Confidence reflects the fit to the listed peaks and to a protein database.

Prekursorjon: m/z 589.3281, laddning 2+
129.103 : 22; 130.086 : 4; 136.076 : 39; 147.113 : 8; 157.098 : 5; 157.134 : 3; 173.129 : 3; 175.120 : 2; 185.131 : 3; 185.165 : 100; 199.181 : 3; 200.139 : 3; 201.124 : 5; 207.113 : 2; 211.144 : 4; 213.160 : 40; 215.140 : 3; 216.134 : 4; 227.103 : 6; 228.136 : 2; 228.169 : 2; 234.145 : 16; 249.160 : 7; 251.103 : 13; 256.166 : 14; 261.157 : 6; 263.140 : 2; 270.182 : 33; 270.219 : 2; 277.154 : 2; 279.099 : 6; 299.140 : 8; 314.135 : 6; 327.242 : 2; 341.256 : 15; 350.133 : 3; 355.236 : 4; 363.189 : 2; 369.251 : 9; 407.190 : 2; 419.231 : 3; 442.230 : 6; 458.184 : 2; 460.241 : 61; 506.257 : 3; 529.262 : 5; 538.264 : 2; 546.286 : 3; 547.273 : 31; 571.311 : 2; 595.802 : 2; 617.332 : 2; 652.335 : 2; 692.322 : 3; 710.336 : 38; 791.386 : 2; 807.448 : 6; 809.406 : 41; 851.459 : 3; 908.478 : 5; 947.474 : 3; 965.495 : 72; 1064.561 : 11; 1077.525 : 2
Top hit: IVGVVYSPESK
Assignment confidence: high, 99%
Could also be: none in contention
PTMs: none | Molecular formula: C54H88N12O17 | Mass error: +2.2 ppm | Matched intensity: 85% | Bonds covered: 10 of 10 | Measured neutral mass: 1176.642 Da
Peak assignments: 185.17 a2, 965.50 y9, 460.24 y4, 809.41 y7, 213.16 b2, 136.08 Y immonium, 710.34 y6, 270.18 b3, 547.27 y5, 129.10 y1-H2O, 234.15 y2, 341.26 a4, 256.17 internal VGV, 251.10 internal YS, 1064.56 y10, 369.25 b4, 147.11 y1, 314.14 internal SPE, 442.23 y4-H2O, 227.10 internal PE, 157.10 internal VG, 908.48 y8, 529.26 y5-H2O, 130.09 y1-NH3, 355.24 internal VGVV, 216.13 y2-H2O, 692.32 y6-H2O, 419.23 internal GVVY, 363.19 y3, 263.14 internal VY

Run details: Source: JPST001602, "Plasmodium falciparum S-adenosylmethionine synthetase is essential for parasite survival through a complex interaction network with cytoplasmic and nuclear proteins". Conditions of this sample: organism: Plasmodium falciparum; strain: NF54; extract: streptavidin pull-down of biotinylated proteins; method: nanoLC-MS/MS Orbitrap Exploris 480 DDA positive mode. Digest: trypsin. The peptide ions were fragmented by HCD.